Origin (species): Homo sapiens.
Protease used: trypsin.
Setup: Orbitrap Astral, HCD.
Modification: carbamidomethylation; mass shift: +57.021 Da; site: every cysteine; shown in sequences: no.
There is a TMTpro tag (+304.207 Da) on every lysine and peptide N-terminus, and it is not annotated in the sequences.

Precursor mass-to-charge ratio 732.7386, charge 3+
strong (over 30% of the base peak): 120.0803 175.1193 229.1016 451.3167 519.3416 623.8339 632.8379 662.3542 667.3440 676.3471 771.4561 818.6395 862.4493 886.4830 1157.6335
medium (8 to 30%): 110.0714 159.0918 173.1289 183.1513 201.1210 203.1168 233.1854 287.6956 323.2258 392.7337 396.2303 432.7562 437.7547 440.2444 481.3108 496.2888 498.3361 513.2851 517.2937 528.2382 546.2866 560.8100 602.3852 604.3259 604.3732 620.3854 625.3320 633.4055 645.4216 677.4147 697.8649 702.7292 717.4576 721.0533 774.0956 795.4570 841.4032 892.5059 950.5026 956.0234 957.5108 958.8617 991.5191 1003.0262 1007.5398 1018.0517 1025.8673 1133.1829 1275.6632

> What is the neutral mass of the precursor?
2195.194 Da, found by subtracting 1.00728 from the m/z and multiplying the difference by 3.

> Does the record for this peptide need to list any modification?
No, there is none to report.

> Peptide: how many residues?
17 residues.

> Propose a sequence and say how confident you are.
TLTGNTFSLADCIPLLR
Confidence in the match: 99%

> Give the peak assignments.
120.0803,imm. F
175.1193,y1
481.3108,y4-NH3
498.3361,y4
519.3416,b2
602.3852,b3-H2O
620.3854,b3
677.4147,b4
771.4561,y6
886.4830,y7
892.5059,b6
957.5108,y8
1157.6335,y10

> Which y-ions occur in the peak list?
y1, y4, y6, y7, y8 and y10.

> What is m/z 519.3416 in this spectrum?
What appears at m/z 519.3416 is b2, namely the first 2 residues (TL), charge 1+.

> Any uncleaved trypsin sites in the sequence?
Missed cleavages: none.